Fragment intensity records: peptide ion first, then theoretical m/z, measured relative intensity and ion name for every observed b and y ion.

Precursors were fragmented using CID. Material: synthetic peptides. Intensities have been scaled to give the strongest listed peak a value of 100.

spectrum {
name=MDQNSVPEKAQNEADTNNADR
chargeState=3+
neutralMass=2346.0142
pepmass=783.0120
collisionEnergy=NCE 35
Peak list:
peak 1119.466 / 3 "y10"
peak 1108.494 / 2 "y20++"
peak 1100.504 / 1 "b10"
peak 1050.981 / 1 "y19++"
peak 1029.467 / 1 "b9"
peak 1005.423 / 3 "y9"
peak 986.951 / 9 "y18++"
peak 929.930 / 9 "y17++"
peak 886.414 / 14 "y16++"
peak 879.884 / 1 "b16++"
peak 876.381 / 9 "y8"
peak 836.880 / 100 "y15++"
peak 829.360 / 7 "b15++"
peak 805.344 / 7 "y7"
peak 772.329 / 2 "b7"
peak 771.846 / 7 "b14++"
peak 736.328 / 5 "b13++"
peak 723.832 / 3 "y13++"
peak 690.317 / 5 "y6"
peak 675.277 / 11 "b6"
peak 671.806 / 2 "b12++"
peak 659.785 / 2 "y12++"
peak 614.785 / 2 "b11++"
peak 589.269 / 2 "y5"
peak 576.208 / 2 "b5"
peak 560.237 / 1 "y10++"
peak 489.176 / 2 "b4"
peak 375.133 / 1 "b3"
}

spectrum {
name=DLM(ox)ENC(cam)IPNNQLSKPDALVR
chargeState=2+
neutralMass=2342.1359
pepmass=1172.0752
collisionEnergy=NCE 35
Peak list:
peak 1885.842 / 9 "b16"
peak 1564.881 / 5 "y14"
peak 1458.635 / 5 "b12"
peak 1451.797 / 100 "y13"
peak 1240.701 / 5 "y11"
peak 1126.658 / 9 "y10"
peak 1114.562 / 32 "y19++"
peak 998.599 / 9 "y9"
peak 919.981 / 9 "y16++"
peak 892.354 / 7 "b7"
peak 885.515 / 18 "y8"
peak 862.959 / 7 "y15++"
peak 798.483 / 14 "y7"
peak 782.944 / 11 "y14++"
peak 779.270 / 9 "b6"
peak 726.402 / 5 "y13++"
peak 670.388 / 55 "y6"
peak 619.239 / 2 "b5"
peak 458.309 / 32 "y4"
}

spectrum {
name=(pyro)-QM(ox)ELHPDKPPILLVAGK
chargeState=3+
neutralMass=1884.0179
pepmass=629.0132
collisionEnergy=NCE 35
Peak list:
peak 1247.772 / 2 "y12"
peak 1150.719 / 3 "y11"
peak 1035.693 / 4 "y10"
peak 978.435 / 41 "b8"
peak 907.598 / 99 "y9"
peak 869.963 / 6 "b16++"
peak 850.340 / 12 "b7"
peak 841.453 / 7 "b15++"
peak 813.983 / 8 "y15++"
peak 810.545 / 59 "y8"
peak 805.934 / 8 "b14++"
peak 756.400 / 7 "b13++"
peak 749.461 / 8 "y14++"
peak 735.313 / 2 "b6"
peak 713.492 / 10 "y7"
peak 699.858 / 5 "b12++"
peak 692.919 / 20 "y13++"
peak 643.316 / 10 "b11++"
peak 638.260 / 66 "b5"
peak 600.408 / 23 "y6"
peak 586.774 / 4 "b10++"
peak 575.863 / 6 "y11++"
peak 538.247 / 15 "b9++"
peak 518.350 / 25 "y10++"
peak 501.201 / 7 "b4"
peak 487.324 / 10 "y5"
peak 454.302 / 100 "y9++"
peak 405.776 / 13 "y8++"
peak 388.117 / 23 "b3"
peak 374.240 / 6 "y4"
peak 275.171 / 7 "y3"
peak 259.075 / 10 "b2"
peak 244.166 / 3 "y5++"
peak 204.134 / 3 "y2"
}

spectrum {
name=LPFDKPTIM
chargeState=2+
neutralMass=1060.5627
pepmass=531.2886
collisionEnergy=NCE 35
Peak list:
peak 948.486 / 4 "y8"
peak 912.519 / 9 "b8"
peak 851.433 / 20 "y7"
peak 799.435 / 4 "b7"
peak 704.365 / 8 "y6"
peak 601.334 / 2 "b5"
peak 589.338 / 3 "y5"
peak 474.747 / 100 "y8++"
peak 473.239 / 3 "b4"
peak 461.243 / 3 "y4"
peak 456.763 / 12 "b8++"
peak 426.220 / 5 "y7++"
peak 400.221 / 4 "b7++"
peak 358.213 / 2 "b3"
peak 263.142 / 2 "y2"
peak 211.144 / 4 "b2"
}

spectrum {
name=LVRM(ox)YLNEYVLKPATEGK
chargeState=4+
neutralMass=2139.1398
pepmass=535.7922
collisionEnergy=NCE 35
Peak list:
peak 1035.529 / 2 "b8"
peak 942.562 / 2 "y9"
peak 906.487 / 1 "b7"
peak 843.493 / 2 "y8"
peak 792.444 / 5 "b6"
peak 731.401 / 6 "y13++"
peak 730.409 / 3 "y7"
peak 705.876 / 2 "b11++"
peak 679.360 / 11 "b5"
peak 676.359 / 26 "y17+++"
peak 674.859 / 100 "y12++"
peak 665.352 / 3 "b17+++"
peak 649.334 / 2 "b10++"
peak 646.345 / 4 "b16+++"
peak 643.336 / 44 "y16+++"
peak 617.838 / 20 "y11++"
peak 603.331 / 5 "b15+++"
peak 602.314 / 12 "y6"
peak 599.800 / 3 "b9++"
peak 591.303 / 3 "y15+++"
peak 553.316 / 30 "y10++"
peak 518.268 / 22 "b8++"
peak 516.296 / 9 "b4"
peak 505.262 / 4 "y5"
peak 487.936 / 3 "y13+++"
peak 471.785 / 17 "y9++"
peak 453.747 / 6 "b7++"
peak 450.242 / 4 "y12+++"
peak 434.225 / 2 "y4"
peak 422.250 / 7 "y8++"
peak 412.227 / 1 "y11+++"
peak 396.725 / 9 "b6++"
peak 369.261 / 2 "b3"
peak 365.708 / 2 "y7++"
peak 340.183 / 5 "b5++"
peak 314.859 / 1 "y9+++"
peak 301.661 / 5 "y6++"
peak 244.141 / 1 "y7+++"
peak 213.160 / 3 "b2"
peak 204.134 / 3 "y2"
peak 185.134 / 3 "b3++"
}

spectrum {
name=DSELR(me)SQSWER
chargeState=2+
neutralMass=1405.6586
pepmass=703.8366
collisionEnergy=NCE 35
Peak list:
peak 1232.554 / 11 "b10"
peak 1204.607 / 1 "y9"
peak 1103.512 / 3 "b9"
peak 917.432 / 3 "b8"
peak 830.400 / 3 "b7"
peak 792.363 / 13 "y6"
peak 646.323 / 100 "y10++"
peak 615.310 / 2 "b5"
peak 602.807 / 1 "y9++"
peak 577.273 / 3 "y4"
peak 538.286 / 45 "y8++"
peak 490.241 / 1 "y3"
peak 445.193 / 1 "b4"
peak 332.109 / 1 "b3"
}

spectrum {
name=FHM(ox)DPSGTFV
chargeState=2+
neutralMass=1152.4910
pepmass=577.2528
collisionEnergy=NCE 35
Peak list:
peak 1036.419 / 6 "b9"
peak 889.351 / 32 "b8"
peak 788.303 / 4 "b7"
peak 731.282 / 5 "b6"
peak 644.250 / 1 "b5"
peak 607.309 / 9 "y6"
peak 547.197 / 13 "b4"
peak 518.713 / 80 "b9++"
peak 510.256 / 100 "y5"
peak 445.179 / 6 "b8++"
peak 432.170 / 1 "b3"
peak 423.224 / 2 "y4"
peak 366.202 / 1 "y3"
peak 285.135 / 1 "b2"
peak 265.155 / 17 "y2"
}

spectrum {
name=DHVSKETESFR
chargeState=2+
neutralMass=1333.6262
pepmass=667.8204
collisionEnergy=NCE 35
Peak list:
peak 1160.522 / 1 "b10"
peak 1082.548 / 25 "y9"
peak 983.479 / 67 "y8"
peak 926.421 / 6 "b8"
peak 896.447 / 14 "y7"
peak 797.379 / 1 "b7"
peak 768.352 / 23 "y6"
peak 696.331 / 2 "b6"
peak 639.310 / 13 "y5"
peak 610.307 / 100 "y10++"
peak 567.289 / 3 "b5"
peak 541.777 / 8 "y9++"
peak 538.262 / 3 "y4"
peak 439.194 / 5 "b4"
peak 409.219 / 10 "y3"
peak 352.162 / 23 "b3"
peak 253.093 / 28 "b2"
}